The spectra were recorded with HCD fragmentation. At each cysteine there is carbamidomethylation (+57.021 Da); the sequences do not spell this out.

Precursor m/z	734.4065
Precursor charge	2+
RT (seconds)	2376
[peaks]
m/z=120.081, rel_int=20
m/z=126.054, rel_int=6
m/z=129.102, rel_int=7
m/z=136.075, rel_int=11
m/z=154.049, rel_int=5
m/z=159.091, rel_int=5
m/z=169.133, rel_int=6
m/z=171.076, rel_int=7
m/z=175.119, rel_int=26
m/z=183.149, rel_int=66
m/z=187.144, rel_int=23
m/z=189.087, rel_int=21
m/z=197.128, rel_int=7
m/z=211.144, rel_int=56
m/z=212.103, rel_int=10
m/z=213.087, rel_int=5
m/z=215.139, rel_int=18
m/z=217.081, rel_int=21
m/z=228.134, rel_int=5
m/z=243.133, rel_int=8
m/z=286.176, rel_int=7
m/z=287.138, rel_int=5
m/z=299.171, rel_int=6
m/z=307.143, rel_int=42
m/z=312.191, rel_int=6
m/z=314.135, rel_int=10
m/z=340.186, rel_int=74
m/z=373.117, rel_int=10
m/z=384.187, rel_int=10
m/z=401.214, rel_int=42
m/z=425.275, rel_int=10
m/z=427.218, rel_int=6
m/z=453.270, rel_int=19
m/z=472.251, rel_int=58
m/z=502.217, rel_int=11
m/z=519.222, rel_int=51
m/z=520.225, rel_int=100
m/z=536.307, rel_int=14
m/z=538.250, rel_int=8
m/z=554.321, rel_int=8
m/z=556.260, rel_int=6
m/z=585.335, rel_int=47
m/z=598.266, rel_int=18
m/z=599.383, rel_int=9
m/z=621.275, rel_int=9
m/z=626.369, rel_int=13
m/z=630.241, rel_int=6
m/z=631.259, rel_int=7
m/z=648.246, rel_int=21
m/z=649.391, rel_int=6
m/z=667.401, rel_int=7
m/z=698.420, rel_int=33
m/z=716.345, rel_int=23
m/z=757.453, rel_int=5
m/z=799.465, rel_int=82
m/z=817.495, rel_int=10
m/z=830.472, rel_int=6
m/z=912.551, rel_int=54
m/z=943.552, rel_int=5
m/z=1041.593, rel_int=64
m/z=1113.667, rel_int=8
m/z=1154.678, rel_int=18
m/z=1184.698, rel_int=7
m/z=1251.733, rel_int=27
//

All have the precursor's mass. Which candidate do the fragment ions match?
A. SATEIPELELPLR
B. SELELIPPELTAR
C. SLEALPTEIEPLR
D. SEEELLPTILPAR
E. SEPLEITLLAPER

Choose E, SEPLEITLLAPER.

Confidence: high, 99%
What each peak is: 175.119 [y1] | 183.149 [PL-CO internal] | 187.144 [IT-CO internal] | 189.087 [a2] | 197.128 [IT-H2O internal] | 211.144 [PL internal] | 215.139 [IT internal] | 217.081 [b2] | 243.133 [LE internal] | 287.138 [y2-NH3] | 314.135 [b3] | 340.186 [EPL internal] | 384.187 [y3-NH3] | 401.214 [y3] | 427.218 [b4] | 453.270 [PLEI internal] | 472.251 [y4] | 538.250 [b5-H2O] | 554.321 [PLEIT internal] | 556.260 [b5] | 585.335 [y5] | 626.369 [y11^2+] | 667.401 [PLEITL internal] | 698.420 [y6] | 799.465 [y7] | 912.551 [y8] | 1041.593 [y9] | 1154.678 [y10] | 1251.733 [y11]